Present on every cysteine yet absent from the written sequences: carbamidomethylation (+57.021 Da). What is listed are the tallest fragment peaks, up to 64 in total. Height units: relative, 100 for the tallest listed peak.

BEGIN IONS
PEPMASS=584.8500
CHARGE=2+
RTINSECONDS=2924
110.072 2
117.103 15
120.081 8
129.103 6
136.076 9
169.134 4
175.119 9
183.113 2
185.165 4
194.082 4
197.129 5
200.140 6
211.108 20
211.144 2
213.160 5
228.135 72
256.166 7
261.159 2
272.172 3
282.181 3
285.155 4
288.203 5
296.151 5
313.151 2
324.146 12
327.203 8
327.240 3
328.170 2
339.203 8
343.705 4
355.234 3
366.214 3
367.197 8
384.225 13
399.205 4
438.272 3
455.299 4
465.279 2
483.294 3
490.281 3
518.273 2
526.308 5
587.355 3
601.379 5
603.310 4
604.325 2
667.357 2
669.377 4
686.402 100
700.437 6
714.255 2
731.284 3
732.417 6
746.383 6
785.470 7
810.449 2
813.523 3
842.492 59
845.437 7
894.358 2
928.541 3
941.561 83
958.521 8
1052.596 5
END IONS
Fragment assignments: 175.119 = y(1) +R; 288.203 = y(2) +I; 490.281 = y(4) +MA; 686.402 = y(6) +PV; 343.705 = y(6)++; 785.470 = y(7) +V; 842.492 = y(8) +G; 941.561 = y(9) +V; 228.135 = b(2) +VQ; 327.203 = b(3) +V; 384.225 = b(4) +G; 483.294 = b(5) +V; 810.449 = b(8) +PVM; 669.377 = y(6)-NH3; 1052.596 = y(10)-NH3; 211.108 = b(2)-NH3; 366.214 = b(4)-H2O; 367.197 = b(4)-NH3; 465.279 = b(5)-H2O; 200.140 = a(2); 455.299 = a(5); 169.134 = int. VP-CO; 197.129 = int. VP; 256.166 = int. VGV; 285.155 = int. QVG; 328.170 = int. PVM; 399.205 = int. PVMA
Sequences that fit:
#1 VQVGVPVMAIR (prob. 99%)
Formula: C52H93N15O13S
Calculated monoisotopic mass: 1167.6798 Da
Precursor error: +4.8 ppm
Matched intensity: 72%
Bonds covered: 8 of 10
Source protein: WASH complex subunit 3 (WASHC3, Q9Y3C0)
Location: 143-153
Neutral mass: 1167.685 Da
Stretches of unproven order: V1-Q2, P6-V7

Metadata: The sample was obtained from Homo sapiens. Fragmentation by HCD.